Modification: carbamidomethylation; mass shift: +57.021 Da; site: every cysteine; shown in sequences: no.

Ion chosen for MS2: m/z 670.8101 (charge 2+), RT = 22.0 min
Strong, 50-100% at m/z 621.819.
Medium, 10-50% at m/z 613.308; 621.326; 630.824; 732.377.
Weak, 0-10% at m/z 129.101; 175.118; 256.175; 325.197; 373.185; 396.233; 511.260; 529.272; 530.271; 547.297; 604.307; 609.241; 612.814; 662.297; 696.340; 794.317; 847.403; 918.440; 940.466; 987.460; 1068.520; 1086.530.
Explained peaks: 175.118 (y1), 547.297 (y4), 732.377 (y6), 847.403 (y7), 918.440 (y8), 256.175 (b2), 609.241 (b5), 794.317 (b7), 530.271 (y4-NH3), 987.460 (y9-H3PO4), 1086.530 (y10-H3PO4), 325.197 (b3-H3PO4), 396.233 (b4-H3PO4), 511.260 (b5-H3PO4), 696.340 (b7-H3PO4), 940.466 (b9-H3PO4), 1068.520 (b10-H3PO4), 621.819 (precursor-H3PO4++), 662.297 (precursor-NH3++), 373.185 (int QPF)
Candidates:
1. RVS[Phospho]ADGQPFQR 99%
Theoretical neutral mass: 1339.6034 Da | Matched intensity: 76% | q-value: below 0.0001 | Protein match: E3 ubiquitin-protein ligase MIB2 (Mib2, Q8R516) | Location: 249-259 | Protein's organism: Mus musculus | Observed mass: 1339.606 Da

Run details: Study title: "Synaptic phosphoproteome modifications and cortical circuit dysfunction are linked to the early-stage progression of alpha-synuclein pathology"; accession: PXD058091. This sample is of Mus musculus origin. Sample details: strain: C57; material: sensorimotor cortex homogenate; treatment: alpha-synuclein preformed fibrils; time: 3 months post-injection; extract: phosphopeptide enrichment (PolyMAC). The peptides come from proteins digested with trypsin. Peptides were fragmented with HCD and the spectra were recorded on Orbitrap Fusion Lumos.